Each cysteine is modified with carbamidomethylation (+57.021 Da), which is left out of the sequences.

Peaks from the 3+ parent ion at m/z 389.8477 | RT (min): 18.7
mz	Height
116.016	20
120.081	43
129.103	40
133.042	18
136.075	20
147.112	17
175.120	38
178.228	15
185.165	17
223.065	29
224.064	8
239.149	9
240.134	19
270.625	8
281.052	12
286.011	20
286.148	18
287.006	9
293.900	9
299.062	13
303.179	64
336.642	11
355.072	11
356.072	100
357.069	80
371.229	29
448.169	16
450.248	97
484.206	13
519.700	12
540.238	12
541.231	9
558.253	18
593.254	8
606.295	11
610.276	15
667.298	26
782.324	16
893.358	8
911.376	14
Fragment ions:
| m/z | ion |
|---|---|
| 175.120 | y1 |
| 303.179 | y2 |
| 450.248 | y3 |
| 610.276 | y4 |
| 667.298 | y5 |
| 782.324 | y6 |
| 911.376 | y7 |
| 558.253 | b5 |
| 286.148 | y2-NH3 |
| 593.254 | y4-NH3 |
| 893.358 | y7-H2O |
| 239.149 | b2-H2O |
| 240.134 | b2-NH3 |
| 120.081 | b2-H2O 2+ |
| 484.206 | b4-NH3 |
| 540.238 | b5-H2O |
| 541.231 | b5-NH3 |
| 270.625 | b5-H2O 2+ |
| 133.042 | imm(C(cam)) |
Candidate peptides:
  QKEN[Deamidated]GCFQR - 99%
Calculated monoisotopic mass: 1166.5139 Da; Intensity explained: 48%; Observed mass: 1166.521 Da

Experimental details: Protease for the digest: trypsin. Instrument: Orbitrap Fusion Lumos (fragmentation by HCD).